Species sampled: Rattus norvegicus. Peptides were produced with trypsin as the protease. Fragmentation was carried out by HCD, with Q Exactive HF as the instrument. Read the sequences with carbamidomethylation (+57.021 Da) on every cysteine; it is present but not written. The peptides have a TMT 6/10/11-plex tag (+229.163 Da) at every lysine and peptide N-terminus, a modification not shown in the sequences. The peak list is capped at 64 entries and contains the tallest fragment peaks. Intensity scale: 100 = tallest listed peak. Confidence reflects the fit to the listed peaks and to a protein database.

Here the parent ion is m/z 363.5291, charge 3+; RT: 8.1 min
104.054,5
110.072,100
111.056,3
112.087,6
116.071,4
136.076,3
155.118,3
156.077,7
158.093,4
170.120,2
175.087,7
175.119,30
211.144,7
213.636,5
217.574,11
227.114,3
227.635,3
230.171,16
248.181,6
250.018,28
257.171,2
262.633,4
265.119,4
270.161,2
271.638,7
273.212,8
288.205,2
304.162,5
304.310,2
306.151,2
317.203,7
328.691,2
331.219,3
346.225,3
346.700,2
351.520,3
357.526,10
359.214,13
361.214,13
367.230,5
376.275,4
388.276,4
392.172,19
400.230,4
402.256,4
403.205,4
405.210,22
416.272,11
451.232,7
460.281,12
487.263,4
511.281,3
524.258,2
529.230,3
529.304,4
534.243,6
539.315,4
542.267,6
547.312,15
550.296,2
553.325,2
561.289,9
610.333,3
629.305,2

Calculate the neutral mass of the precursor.
M = (m/z − 1.00728) × 3 = 1087.565 Da.

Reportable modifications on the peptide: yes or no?
Nope.

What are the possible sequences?
MVSHTER, near certain

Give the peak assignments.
{"110.07": "Imm-H", "175.12": "y(1)", "405.21": "y(3)", "230.17": "whole tag", "547.31": "b(3)", "361.21": "b(1)", "460.28": "b(2)", "357.53": "precursor-H2O³⁺", "271.64": "y(4)²⁺", "112.09": "Imm-R-NH3", "542.27": "y(4)", "304.16": "y(2)", "104.05": "Imm-M", "158.09": "y(1)-NH3", "262.63": "y(4)-H2O²⁺", "529.30": "b(3)-H2O", "629.31": "y(5)", "524.26": "y(4)-H2O", "306.15": "y(5)-H2O²⁺"}

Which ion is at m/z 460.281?
For m/z 460.281, the assignment is b(2): the first 2 residues (MV), charge 1+.